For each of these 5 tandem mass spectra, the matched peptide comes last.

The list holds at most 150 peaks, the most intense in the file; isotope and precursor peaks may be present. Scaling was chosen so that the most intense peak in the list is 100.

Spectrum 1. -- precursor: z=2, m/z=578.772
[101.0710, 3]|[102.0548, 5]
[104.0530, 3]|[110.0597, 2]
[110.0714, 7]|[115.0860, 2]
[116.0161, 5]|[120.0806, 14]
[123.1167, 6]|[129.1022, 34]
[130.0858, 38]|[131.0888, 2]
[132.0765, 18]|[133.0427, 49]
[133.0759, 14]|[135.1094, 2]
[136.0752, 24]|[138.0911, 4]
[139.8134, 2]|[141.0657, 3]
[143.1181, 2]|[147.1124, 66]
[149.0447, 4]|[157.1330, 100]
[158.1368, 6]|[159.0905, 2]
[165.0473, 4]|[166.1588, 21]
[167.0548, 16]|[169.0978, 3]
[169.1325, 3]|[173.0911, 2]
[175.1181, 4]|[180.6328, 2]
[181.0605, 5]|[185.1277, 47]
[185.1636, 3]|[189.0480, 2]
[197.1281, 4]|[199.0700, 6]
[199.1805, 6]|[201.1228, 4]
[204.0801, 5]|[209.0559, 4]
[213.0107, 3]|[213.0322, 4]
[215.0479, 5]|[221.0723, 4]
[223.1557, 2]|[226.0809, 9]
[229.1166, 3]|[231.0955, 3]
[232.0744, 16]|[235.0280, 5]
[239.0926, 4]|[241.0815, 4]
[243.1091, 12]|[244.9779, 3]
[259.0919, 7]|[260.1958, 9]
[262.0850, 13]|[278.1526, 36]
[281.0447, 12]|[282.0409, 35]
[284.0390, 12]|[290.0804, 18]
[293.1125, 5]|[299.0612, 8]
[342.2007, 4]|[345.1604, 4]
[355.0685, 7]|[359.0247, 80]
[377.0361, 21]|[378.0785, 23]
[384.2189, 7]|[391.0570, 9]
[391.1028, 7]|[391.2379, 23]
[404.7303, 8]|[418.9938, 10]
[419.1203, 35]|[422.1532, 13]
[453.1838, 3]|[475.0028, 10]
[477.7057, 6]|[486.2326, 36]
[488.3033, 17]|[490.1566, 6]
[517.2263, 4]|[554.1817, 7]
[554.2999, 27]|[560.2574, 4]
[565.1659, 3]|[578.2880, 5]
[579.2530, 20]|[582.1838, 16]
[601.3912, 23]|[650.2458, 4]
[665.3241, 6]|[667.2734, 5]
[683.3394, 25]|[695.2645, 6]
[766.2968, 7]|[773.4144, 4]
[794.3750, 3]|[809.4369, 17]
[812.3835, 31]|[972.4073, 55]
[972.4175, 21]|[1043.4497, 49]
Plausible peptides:
* IAC[Carbamidomethyl]EEYLMK [0.99]
Residues whose order the peaks leave open: none
Annotated peaks:
y1 147.1124
y2 278.1526
y3 391.2379
y4 554.2999
y5 683.3394
y6 812.3835
y7 972.4175
y8 1043.4497
b2 185.1277
b3 345.1604
y1-H2O 129.1022
y1-NH3 130.0858
y5-H2O 665.3241
y6-H2O 794.3750
y7-H2O(2+) 477.7057
a2 157.1330
C[Carbamidomethyl]EE internal 419.1203
EEY internal 422.1532
AC[Carbamidomethyl]EE internal 490.1566
C[Carbamidomethyl]EEY internal 582.1838
immonium E 102.0548
immonium M 104.0530
immonium C(cam) 133.0427
immonium Y 136.0752
y1-NH3 iso1 131.0888
a2 iso1 158.1368

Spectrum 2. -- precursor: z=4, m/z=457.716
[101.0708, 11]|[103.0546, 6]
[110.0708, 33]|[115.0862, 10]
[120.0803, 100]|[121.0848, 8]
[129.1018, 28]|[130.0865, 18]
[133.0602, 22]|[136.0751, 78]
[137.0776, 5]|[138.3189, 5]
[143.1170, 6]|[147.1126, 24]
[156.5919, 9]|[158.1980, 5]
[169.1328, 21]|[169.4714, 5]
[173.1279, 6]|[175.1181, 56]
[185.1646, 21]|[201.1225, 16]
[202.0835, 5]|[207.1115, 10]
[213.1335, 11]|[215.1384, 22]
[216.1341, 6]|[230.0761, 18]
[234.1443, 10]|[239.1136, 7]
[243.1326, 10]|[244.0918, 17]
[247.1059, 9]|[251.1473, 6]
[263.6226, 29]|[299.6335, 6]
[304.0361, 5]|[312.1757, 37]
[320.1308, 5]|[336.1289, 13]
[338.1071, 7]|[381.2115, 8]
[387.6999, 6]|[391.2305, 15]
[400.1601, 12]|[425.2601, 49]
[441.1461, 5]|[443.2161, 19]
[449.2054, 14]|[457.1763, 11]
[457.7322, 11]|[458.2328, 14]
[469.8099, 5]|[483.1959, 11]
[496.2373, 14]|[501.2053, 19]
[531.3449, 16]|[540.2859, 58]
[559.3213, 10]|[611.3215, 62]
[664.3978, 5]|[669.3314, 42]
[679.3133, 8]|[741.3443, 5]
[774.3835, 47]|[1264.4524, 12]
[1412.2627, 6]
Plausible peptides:
* FDHTPVNDQYADLHR [0.99]
Residues whose order the peaks leave open: F1-H3, V6-Q9
Annotated peaks:
y1 175.1181
y2 312.1757
y2(2+) 156.5919
y3 425.2601
y3(2+) 213.1335
y4 540.2859
y5 611.3215
y6 774.3835
y6(2+) 387.6999
y11(3+) 443.2161
b3 400.1601
b4 501.2053
b5(2+) 299.6335
b4-H2O 483.1959
b6-H2O 679.3133
ND internal 230.0761
HT internal 239.1136
DQ internal 244.0918
LH internal 251.1473
immonium Q 101.0708
immonium H 110.0708
immonium F 120.0803
immonium Y 136.0751
immonium F iso1 121.0848
immonium Y iso1 137.0776

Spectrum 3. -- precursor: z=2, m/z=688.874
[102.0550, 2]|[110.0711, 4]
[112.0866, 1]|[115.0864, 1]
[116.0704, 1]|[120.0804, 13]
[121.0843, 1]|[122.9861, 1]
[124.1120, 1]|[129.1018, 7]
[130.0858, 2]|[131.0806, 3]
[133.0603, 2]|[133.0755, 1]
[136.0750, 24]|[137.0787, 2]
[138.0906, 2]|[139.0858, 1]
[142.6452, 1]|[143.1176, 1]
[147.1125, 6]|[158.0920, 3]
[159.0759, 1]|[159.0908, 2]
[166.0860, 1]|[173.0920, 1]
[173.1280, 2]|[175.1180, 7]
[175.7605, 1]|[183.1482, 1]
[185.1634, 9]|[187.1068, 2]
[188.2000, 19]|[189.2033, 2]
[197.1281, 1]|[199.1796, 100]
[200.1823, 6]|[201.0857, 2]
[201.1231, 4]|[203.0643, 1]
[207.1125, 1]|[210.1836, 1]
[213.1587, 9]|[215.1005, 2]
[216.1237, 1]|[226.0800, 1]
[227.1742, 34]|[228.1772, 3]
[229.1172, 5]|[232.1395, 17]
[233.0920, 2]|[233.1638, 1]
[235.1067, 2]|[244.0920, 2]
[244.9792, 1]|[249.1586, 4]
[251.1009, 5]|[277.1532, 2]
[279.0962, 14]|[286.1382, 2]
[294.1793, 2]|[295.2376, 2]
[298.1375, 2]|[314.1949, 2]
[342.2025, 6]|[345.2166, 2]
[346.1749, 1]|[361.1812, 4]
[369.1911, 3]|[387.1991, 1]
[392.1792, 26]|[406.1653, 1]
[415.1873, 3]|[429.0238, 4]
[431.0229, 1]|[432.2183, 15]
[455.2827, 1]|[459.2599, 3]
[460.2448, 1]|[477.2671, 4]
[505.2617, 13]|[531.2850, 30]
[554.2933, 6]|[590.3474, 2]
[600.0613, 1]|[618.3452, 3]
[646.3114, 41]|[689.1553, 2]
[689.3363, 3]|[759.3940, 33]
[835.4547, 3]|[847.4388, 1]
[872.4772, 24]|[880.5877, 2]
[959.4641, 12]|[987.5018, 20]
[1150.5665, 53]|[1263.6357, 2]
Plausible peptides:
* IIYDLIDVAEGR [0.99]
Residues whose order the peaks leave open: none
Annotated peaks:
y1 175.1180
y2 232.1395
y3 361.1812
y4 432.2183
y5 531.2850
y6 646.3114
y7 759.3940
y8 872.4772
y9 987.5018
y10 1150.5665
b2 227.1742
b4 505.2617
b5 618.3452
y1-NH3 158.0920
y4-NH3 415.1873
a2 199.1796
a4 477.2671
a5 590.3474
AE-CO internal 173.0920
DV-CO internal 187.1068
AE internal 201.0857
DL-CO internal 201.1231
DV internal 215.1005
DL internal 229.1172
IY-CO internal 249.1586
YD-CO internal 251.1009
IY internal 277.1532
YD internal 279.0962
DVA internal 286.1382
DLI internal 342.2025
IYD internal 392.1792
immonium E 102.0550
immonium R-NH3 112.0866
immonium Y 136.0750
immonium Y iso1 137.0787
a2 iso1 200.1823
b2 iso1 228.1772

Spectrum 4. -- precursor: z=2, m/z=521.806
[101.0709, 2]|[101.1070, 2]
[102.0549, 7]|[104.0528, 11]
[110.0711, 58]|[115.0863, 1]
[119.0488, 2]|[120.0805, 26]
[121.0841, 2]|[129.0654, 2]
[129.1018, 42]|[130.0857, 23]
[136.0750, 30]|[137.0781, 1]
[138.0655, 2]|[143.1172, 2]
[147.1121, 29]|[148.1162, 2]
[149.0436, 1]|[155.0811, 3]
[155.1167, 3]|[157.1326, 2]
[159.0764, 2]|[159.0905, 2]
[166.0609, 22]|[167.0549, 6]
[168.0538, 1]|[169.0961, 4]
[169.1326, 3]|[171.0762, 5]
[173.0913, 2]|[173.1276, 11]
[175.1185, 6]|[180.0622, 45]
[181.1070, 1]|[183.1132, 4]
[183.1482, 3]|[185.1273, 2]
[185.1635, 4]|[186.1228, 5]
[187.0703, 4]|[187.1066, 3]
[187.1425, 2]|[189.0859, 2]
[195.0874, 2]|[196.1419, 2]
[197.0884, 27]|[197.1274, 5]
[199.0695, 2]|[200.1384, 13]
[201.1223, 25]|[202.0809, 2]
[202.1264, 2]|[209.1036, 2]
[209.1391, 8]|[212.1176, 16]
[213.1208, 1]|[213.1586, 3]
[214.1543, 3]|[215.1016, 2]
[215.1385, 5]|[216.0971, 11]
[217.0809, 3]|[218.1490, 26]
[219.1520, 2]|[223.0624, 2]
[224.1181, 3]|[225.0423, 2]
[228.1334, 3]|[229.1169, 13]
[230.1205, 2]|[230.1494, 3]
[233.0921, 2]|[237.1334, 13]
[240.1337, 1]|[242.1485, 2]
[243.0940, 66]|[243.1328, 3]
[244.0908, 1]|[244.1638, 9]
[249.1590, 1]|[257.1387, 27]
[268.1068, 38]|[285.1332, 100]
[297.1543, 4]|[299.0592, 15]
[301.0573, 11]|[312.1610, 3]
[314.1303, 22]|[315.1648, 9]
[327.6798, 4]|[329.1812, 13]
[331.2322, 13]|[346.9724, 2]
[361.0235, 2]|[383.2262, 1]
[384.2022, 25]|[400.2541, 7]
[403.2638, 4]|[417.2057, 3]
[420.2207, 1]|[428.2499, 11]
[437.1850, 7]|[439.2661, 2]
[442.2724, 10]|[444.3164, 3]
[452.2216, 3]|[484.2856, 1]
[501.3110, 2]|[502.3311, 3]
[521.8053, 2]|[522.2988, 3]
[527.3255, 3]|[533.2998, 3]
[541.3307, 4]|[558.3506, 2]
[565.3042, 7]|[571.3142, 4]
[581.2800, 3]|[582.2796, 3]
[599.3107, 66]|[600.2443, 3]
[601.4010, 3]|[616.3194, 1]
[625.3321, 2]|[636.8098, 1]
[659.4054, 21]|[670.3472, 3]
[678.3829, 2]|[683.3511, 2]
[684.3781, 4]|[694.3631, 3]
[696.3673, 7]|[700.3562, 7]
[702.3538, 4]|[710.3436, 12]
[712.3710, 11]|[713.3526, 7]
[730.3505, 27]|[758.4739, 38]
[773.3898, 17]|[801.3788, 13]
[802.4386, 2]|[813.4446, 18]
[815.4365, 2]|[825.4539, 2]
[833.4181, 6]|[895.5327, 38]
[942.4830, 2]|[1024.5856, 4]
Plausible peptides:
* FHVTNILAK [0.99]
Residues whose order the peaks leave open: T4-N5
Annotated peaks:
y1 147.1121
y2 218.1490
y3 331.2322
y4 444.3164
y6 659.4054
y7 758.4739
y8 895.5327
b2 285.1332
b3 384.2022
b6 712.3710
b7 825.4539
y1-H2O 129.1018
y1-NH3 130.0857
y2-H2O 200.1384
y2-NH3 201.1223
y5-NH3 541.3307
y8-H2O(2+) 439.2661
b5-H2O 581.2800
b6-H2O 694.3631
a2 257.1387
a6 684.3781
p(2+) 521.8053
VTN-H2O internal 297.1543
VTN internal 315.1648
TNI internal 329.1812
VTNI internal 428.2499
HVTN internal 452.2216
immonium K 101.1070
immonium H 110.0711
immonium F 120.0805
immonium F iso1 121.0841
y1 iso1 148.1162
y2-NH3 iso1 202.1264
y2 iso1 219.1520

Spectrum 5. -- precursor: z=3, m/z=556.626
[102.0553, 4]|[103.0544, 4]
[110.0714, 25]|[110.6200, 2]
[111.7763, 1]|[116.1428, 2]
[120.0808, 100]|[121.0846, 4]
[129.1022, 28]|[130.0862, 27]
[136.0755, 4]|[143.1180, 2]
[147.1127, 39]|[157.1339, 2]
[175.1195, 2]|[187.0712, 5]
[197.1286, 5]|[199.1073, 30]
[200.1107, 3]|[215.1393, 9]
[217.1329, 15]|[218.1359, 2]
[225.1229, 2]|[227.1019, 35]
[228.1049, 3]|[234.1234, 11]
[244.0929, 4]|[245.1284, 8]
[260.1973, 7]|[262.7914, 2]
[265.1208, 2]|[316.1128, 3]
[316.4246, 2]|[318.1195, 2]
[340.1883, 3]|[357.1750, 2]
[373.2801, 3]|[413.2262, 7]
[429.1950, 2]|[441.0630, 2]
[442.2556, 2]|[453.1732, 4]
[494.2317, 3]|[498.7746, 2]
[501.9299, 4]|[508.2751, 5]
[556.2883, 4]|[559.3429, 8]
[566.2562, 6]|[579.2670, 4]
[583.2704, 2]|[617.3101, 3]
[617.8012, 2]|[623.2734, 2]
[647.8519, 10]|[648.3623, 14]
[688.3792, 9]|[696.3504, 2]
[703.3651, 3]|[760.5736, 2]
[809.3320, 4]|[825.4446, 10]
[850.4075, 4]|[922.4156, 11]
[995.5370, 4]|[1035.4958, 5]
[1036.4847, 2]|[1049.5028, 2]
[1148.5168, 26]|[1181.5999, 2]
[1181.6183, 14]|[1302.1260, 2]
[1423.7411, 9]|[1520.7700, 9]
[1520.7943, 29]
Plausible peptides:
* FPELGEGLHEGEIIK [0.99]
Residues whose order the peaks leave open: G5-L8, H9-E10, G11-E12
Annotated peaks:
y1 147.1127
y2 260.1973
y3 373.2801
y5 559.3429
y7 825.4446
y7(2+) 413.2262
y11 1181.6183
y12(2+) 647.8519
y13 1423.7411
y14 1520.7943
b2 245.1284
y1-H2O 129.1022
y1-NH3 130.0862
y13-H2O(2+) 703.3651
a2 217.1329
GE internal 187.0712
PE-CO internal 199.1073
PE internal 227.1019
GEG internal 244.0929
EGE internal 316.1128
PEL internal 340.1883
LGEG internal 357.1750
ELGE internal 429.1950
HEGE internal 453.1732
PELGEG internal 583.2704
immonium E 102.0553
immonium H 110.0714
immonium F 120.0808
immonium F iso1 121.0846
PE-CO internal iso1 200.1107
a2 iso1 218.1359
PE internal iso1 228.1049

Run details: Cleaved with trypsin. What were the spectra measured on? Q Exactive. These are deconvoluted peaks, so an ion of higher charge, the precursor included, can appear at its 1+ m/z.